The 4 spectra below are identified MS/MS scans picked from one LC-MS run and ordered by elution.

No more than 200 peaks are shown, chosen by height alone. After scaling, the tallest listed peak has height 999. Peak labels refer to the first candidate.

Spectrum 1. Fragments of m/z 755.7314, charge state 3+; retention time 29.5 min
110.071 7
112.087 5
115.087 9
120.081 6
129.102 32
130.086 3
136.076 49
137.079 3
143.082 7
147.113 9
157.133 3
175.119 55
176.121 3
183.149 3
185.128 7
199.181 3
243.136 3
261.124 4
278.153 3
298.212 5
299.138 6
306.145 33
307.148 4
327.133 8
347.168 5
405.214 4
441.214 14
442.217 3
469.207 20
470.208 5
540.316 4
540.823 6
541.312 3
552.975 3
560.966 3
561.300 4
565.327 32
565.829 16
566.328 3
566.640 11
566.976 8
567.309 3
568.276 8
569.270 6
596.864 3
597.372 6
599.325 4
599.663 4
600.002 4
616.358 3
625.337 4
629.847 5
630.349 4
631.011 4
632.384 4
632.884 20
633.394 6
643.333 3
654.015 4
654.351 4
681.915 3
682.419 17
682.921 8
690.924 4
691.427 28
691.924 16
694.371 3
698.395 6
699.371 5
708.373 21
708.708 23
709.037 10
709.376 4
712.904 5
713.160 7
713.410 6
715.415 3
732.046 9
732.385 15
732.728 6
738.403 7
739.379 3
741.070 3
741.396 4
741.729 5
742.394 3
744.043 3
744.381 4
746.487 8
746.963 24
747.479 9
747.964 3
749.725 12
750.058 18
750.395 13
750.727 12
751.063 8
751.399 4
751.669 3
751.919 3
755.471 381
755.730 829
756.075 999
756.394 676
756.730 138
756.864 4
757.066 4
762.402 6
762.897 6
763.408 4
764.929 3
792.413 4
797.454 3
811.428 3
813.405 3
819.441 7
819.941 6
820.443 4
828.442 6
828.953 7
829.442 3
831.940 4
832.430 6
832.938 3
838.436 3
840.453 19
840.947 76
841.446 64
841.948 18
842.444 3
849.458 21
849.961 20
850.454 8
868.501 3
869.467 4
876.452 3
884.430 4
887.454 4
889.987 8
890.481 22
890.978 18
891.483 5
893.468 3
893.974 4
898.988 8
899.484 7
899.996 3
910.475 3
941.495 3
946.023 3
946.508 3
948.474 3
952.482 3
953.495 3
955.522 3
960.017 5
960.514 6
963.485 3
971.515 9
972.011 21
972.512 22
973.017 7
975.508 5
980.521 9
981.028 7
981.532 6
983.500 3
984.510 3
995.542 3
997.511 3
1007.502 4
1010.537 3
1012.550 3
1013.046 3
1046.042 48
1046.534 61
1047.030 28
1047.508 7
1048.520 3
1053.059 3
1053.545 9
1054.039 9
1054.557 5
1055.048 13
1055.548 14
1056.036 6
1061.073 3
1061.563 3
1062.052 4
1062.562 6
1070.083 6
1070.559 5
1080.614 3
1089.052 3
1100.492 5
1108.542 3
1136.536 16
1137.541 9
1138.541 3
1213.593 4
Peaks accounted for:
175.119  y1 +R
347.168  y3 +GD
616.358  y5 +IR
715.415  y6 +V
565.327  y10^2+
629.847  y11^2+ +E
694.371  y12^2+ +E
849.458  y15^2+ +PGR
898.988  y16^2+ +V
980.521  y17^2+ +Y
654.015  y17^3+
708.373  y18^3+ +Y
732.046  y19^3+ +A
143.082  b2 +AA
306.145  b3 +Y
469.207  b4 +Y
568.276  b5 +V
1007.502  b9
1136.536  b10 +E
960.017  b17^2+
1046.042  b19^2+ +GD
243.136  y4-H2O^2+
599.325  y5-NH3
698.395  y6-NH3
797.454  y7-NH3
868.501  y8-NH3
792.413  y14-NH3^2+
840.453  y15-H2O^2+
840.947  y15-NH3^2+
889.987  y16-H2O^2+
890.481  y16-NH3^2+
971.515  y17-H2O^2+
972.011  y17-NH3^2+
1053.059  y18-H2O^2+
1053.545  y18-NH3^2+
1089.052  y19-NH3^2+
115.087  a2
278.153  a3
441.214  a4
1108.542  a10
749.725  parent-H2O^3+
750.058  parent-NH3^3+
755.730  parent^3+
299.138  int(YY-CO)
327.133  int(YY)
569.270  int(PGREE)
112.087  imm(R-NH3)
120.081  imm(F)
136.076  imm(Y)
137.079  imm(Y) M+1
176.121  y1 M+1
307.148  b3 M+1
442.217  a4 M+1
470.208  b4 M+1
565.829  y10^2+ M+1
566.328  y10^2+ M+2
630.349  y11^2+ M+1
654.351  y17^3+ M+1
708.708  y18^3+ M+1
709.037  y18^3+ M+2
709.376  y18^3+ M+3
732.385  y19^3+ M+1
750.395  parent-NH3^3+ M+1
750.727  parent-NH3^3+ M+2
751.063  parent-NH3^3+ M+3
841.446  y15-NH3^2+ M+1
841.948  y15-NH3^2+ M+2
842.444  y15-NH3^2+ M+3
849.961  y15^2+ M+1
890.978  y16-NH3^2+ M+1
891.483  y16-NH3^2+ M+2
899.484  y16^2+ M+1
960.514  b17^2+ M+1
972.512  y17-NH3^2+ M+1
973.017  y17-NH3^2+ M+2
981.028  y17^2+ M+1
981.532  y17^2+ M+2
1046.534  b19^2+ M+1
1047.030  b19^2+ M+2
1054.039  y18-NH3^2+ M+1
1137.541  b10 M+1
1138.541  b10 M+2
Peptide matches:
  AAYYVPGREEPFAVVIRGDR (90%)
Molecular formula: C103H157N29O29; Bond coverage: 12 of 19; Source protein: Hydroxymethylbilane synthase (Amuc_0090, B2ULP1); Residues whose order the peaks leave open: P6-R8, P11-V14, I16-R17, G18-D19

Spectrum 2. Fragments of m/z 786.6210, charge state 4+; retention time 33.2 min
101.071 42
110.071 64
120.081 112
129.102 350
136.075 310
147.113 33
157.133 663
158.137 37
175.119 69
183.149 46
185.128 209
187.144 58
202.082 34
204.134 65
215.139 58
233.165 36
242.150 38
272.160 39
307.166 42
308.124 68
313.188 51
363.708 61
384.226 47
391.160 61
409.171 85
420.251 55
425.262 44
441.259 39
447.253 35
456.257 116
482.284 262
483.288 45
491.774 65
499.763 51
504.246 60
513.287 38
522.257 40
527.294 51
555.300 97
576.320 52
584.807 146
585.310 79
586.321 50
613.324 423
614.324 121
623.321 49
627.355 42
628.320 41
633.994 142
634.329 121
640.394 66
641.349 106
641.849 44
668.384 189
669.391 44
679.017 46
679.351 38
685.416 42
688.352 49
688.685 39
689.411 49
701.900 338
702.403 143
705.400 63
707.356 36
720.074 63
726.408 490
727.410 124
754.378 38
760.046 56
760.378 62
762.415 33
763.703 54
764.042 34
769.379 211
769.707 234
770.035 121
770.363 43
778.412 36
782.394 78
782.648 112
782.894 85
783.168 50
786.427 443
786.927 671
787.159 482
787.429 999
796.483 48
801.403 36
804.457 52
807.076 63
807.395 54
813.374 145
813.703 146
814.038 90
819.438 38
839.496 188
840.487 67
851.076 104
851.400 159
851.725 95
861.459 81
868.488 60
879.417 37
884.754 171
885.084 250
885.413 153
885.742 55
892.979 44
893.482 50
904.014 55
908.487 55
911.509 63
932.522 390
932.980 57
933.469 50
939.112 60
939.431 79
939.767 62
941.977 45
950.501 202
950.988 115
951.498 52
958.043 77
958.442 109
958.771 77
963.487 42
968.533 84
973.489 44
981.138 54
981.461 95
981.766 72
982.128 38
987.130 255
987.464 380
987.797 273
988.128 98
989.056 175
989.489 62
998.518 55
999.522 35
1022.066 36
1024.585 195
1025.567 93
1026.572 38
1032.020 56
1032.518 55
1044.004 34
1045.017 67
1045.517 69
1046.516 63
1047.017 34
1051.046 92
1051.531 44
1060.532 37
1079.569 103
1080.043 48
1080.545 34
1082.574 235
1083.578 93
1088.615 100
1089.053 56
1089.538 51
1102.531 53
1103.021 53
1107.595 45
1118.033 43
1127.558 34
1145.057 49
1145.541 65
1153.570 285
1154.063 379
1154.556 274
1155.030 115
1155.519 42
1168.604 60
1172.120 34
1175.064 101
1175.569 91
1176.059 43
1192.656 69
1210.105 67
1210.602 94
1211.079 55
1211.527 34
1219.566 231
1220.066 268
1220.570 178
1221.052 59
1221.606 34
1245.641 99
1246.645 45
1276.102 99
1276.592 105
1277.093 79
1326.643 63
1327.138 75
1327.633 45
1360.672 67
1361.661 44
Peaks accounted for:
147.113  y1 +K
204.134  y2 +G
861.459  y8
998.518  y9 +H
499.763  y9^2+
1127.558  y10 +E
963.487  y17^2+
1045.017  y18^2+ +Y
1102.531  y19^2+ +D
1219.566  y21^2+ +MC
813.374  y21^3+
1276.102  y22^2+ +L
851.076  y22^3+
1326.643  y23^2+ +T
884.754  y23^3+
939.112  y24^3+ +Y
987.130  y26^3+ +SG
185.128  b2 +AI
272.160  b3 +S
129.102  y1-H2O
1145.541  y20-NH3^2+
157.133  a2
308.124  int(SGY)
409.171  int(SGYT)
101.071  imm(Q)
110.071  imm(H)
136.075  imm(Y)
158.137  a2 M+1
813.703  y21^3+ M+1
814.038  y21^3+ M+2
885.084  y23^3+ M+1
885.413  y23^3+ M+2
885.742  y23^3+ M+3
987.464  y26^3+ M+1
987.797  y26^3+ M+2
988.128  y26^3+ M+3
999.522  y9 M+1
1045.517  y18^2+ M+1
1220.066  y21^2+ M+1
1220.570  y21^2+ M+2
1327.138  y23^2+ M+1
1327.633  y23^2+ M+2
Peptide matches:
  AISGYTLMCDYSERANQLEHGGQWTKGK (90%)
Molecular formula: C135H207N39O44S2; Bond coverage: 14 of 27; Source protein: 5-oxopent-3-ene-1,2,5-tricarboxylate decarboxylase (Amuc_0064, B2ULC0); Residues whose order the peaks leave open: A1-I2, M8-C9, S12-L18, G21-K26
Apparently also in the isolation window: RGQVNLKDAADIKNNFDYGGEILMGHLR (4+), giving y1 175.119, y3 425.262, b4 441.259, y4 482.284, b5 555.300, y5 613.324, b6 668.384, y6 726.408, b7 796.483, y7 839.496, b8 911.509, y8 968.533, y9 1025.567, y11 1245.641, y12 1360.672

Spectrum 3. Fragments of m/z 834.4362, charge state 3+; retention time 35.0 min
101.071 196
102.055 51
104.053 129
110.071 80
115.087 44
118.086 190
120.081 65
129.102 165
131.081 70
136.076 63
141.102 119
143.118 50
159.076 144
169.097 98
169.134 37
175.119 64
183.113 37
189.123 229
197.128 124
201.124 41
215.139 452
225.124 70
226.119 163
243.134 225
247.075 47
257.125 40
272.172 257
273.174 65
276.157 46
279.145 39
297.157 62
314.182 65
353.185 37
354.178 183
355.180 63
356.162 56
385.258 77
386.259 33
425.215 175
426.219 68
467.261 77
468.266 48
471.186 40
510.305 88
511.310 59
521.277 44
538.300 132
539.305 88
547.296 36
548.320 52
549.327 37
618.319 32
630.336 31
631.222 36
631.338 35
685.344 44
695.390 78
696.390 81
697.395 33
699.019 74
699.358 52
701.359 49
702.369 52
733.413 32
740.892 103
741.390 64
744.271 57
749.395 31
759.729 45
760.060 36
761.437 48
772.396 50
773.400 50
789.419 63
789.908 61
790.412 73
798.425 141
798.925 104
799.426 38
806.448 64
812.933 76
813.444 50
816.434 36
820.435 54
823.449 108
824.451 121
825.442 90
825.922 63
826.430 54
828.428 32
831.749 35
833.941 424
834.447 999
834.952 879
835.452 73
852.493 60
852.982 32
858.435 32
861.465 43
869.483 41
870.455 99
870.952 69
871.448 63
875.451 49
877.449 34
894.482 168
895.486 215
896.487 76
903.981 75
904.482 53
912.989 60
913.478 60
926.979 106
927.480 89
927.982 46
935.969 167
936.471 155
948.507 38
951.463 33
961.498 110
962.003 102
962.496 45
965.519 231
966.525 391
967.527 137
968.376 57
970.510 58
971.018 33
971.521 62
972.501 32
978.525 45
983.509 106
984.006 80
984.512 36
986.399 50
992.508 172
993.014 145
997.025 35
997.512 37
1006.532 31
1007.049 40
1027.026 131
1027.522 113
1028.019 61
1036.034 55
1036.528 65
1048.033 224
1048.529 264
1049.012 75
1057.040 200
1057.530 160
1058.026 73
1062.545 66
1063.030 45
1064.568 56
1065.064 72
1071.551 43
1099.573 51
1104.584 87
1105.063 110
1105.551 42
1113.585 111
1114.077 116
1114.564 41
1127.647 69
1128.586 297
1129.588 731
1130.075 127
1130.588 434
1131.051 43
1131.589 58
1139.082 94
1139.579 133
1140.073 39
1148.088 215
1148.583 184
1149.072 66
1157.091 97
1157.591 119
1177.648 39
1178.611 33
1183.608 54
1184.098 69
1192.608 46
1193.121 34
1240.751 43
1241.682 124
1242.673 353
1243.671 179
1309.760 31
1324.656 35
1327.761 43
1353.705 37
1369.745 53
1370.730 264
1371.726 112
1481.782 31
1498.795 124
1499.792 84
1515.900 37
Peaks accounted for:
118.086  y1 +V
189.123  y2 +A
276.157  y3 +S
1177.648  y12
1515.900  y15 +PLK
1007.049  y20^2+
1064.568  y21^2+ +D
1130.075  y22^2+ +M
243.134  b2 +EL
986.399  b9
1324.656  b12 +PLK
935.969  b18^2+
992.508  b19^2+ +L
1057.040  b20^2+ +E
1113.585  b21^2+ +L
1157.091  b22^2+ +S
1192.608  b23^2+ +A
225.124  b2-H2O
356.162  b3-H2O
471.186  b4-H2O
631.222  b6-H2O
926.979  b18-H2O^2+
983.509  b19-H2O^2+
1048.033  b20-H2O^2+
1104.584  b21-H2O^2+
1105.063  b21-NH3^2+
1148.088  b22-H2O^2+
1183.608  b23-H2O^2+
102.055  a1
215.139  a2
828.428  parent-H2O^3+
547.296  int(PGHVGV)
104.053  imm(M)
110.071  imm(H)
927.480  b18-H2O^2+ M+1
927.982  b18-H2O^2+ M+2
936.471  b18^2+ M+1
984.006  b19-H2O^2+ M+1
984.512  b19-H2O^2+ M+2
993.014  b19^2+ M+1
1048.529  b20-H2O^2+ M+1
1065.064  y21^2+ M+1
1148.583  b22-H2O^2+ M+1
1157.591  b22^2+ M+1
Peptide matches:
  ELMDCGLSHPLKPGHVGVLELSAV (90%)
Molecular formula: C110H181N29O33S2; Bond coverage: 11 of 23; Source protein: Alpha amylase catalytic region (Amuc_1637, B2UM13); Residues whose order the peaks leave open: E1-L2, C5-H9, P10-K12, P13-V18
Apparently also in the isolation window: APQQLYAAQFYIPR (2+), giving b2 169.097, y1 175.119, y2 272.172, b3 297.157, y3 385.258, b4 425.215, b5 538.300, y4 548.320, y5 695.390, b6 701.359, b7 772.396, y6 823.449, y7 894.482, y8 965.519, y9 1128.586

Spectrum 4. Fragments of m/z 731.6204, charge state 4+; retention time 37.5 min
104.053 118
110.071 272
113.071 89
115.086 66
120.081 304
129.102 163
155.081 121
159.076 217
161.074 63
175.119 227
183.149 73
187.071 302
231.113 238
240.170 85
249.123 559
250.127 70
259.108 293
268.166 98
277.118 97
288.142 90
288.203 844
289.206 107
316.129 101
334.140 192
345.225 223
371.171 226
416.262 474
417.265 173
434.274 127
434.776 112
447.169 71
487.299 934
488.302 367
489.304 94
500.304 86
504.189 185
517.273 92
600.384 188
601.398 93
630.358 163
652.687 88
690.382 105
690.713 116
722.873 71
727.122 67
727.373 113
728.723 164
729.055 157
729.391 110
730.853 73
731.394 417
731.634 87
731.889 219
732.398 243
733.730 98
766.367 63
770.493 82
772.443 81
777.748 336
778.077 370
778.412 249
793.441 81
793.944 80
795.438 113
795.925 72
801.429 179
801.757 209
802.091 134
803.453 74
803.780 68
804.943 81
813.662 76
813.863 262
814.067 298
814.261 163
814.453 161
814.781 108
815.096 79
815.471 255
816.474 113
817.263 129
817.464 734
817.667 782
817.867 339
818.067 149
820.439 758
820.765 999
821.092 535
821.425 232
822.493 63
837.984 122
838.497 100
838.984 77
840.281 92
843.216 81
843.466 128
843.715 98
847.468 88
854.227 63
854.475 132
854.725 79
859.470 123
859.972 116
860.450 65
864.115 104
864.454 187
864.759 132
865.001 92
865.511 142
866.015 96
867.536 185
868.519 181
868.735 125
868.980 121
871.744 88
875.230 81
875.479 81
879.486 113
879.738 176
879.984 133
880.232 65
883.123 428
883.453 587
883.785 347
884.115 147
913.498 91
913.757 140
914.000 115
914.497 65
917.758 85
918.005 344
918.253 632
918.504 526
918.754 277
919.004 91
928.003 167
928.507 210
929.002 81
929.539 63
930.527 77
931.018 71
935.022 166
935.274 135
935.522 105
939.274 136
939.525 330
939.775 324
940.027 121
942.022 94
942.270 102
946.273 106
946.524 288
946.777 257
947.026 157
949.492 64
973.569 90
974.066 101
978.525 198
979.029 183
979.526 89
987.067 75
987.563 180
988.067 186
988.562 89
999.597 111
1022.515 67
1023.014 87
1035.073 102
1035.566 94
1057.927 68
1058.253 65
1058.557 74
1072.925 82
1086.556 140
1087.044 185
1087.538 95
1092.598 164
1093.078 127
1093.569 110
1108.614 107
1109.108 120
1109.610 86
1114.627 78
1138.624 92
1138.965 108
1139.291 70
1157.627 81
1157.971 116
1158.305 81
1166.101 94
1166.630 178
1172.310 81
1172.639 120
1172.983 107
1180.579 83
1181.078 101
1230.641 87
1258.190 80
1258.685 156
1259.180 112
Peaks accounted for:
175.119  y1 +R
288.203  y2 +L
517.273  y4 +ND
630.358  y5 +L
815.471  y7 +GK
999.597  y9 +AL
500.304  y9^2+
1114.627  y10 +D
795.438  y14^2+
859.470  y15^2+ +Q
928.003  y16^2+ +H
978.525  y17^2+ +T
652.687  y17^3+
1035.073  y18^2+ +L
690.382  y18^3+
1092.598  y19^2+ +D
728.723  y19^3+
1166.101  y20^2+ +F
777.748  y20^3+
801.429  y21^3+ +A
820.439  y22^3+ +G
864.115  y23^3+ +M
883.123  y24^3+ +G
277.118  b2 +EF
334.140  b3 +G
259.108  b2-H2O
316.129  b3-H2O
447.169  b4-H2O
504.189  b5-H2O
249.123  a2
727.122  parent-H2O^4+
727.373  parent-NH3^4+
104.053  imm(M)
110.071  imm(H)
120.081  imm(F)
250.127  a2 M+1
289.206  y2 M+1
690.713  y18^3+ M+1
729.055  y19^3+ M+1
729.391  y19^3+ M+2
778.077  y20^3+ M+1
778.412  y20^3+ M+2
801.757  y21^3+ M+1
802.091  y21^3+ M+2
816.474  y7 M+1
859.972  y15^2+ M+1
864.454  y23^3+ M+1
883.453  y24^3+ M+1
883.785  y24^3+ M+2
884.115  y24^3+ M+3
928.507  y16^2+ M+1
929.002  y16^2+ M+2
979.029  y17^2+ M+1
979.526  y17^2+ M+2
1035.566  y18^2+ M+1
Peptide matches:
  EFGMGAFDLTHQGRYVDALGKLNDLR (99%)
Molecular formula: C129H199N37O39S; Bond coverage: 18 of 25; Source protein: Uncharacterized protein (Amuc_2112, B2UPP3); Residues whose order the peaks leave open: E1-F2, G13-V16, A18-L19, G20-K21, N23-D24

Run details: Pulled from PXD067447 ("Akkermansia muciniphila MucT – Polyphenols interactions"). Sample species: Akkermansia muciniphila ATCC BAA-835. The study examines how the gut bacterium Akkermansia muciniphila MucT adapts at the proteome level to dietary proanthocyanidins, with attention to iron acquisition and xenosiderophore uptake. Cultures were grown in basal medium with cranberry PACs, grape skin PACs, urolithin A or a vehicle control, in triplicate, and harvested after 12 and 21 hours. Recorded for this sample: strain: MucT (ATCC BAA-835); material: cells; medium: basal medium; treatment: vehicle control; time: 21 h. Cleavage enzyme: trypsin. Spectra were recorded on Orbitrap Exploris 480 using HCD fragmentation.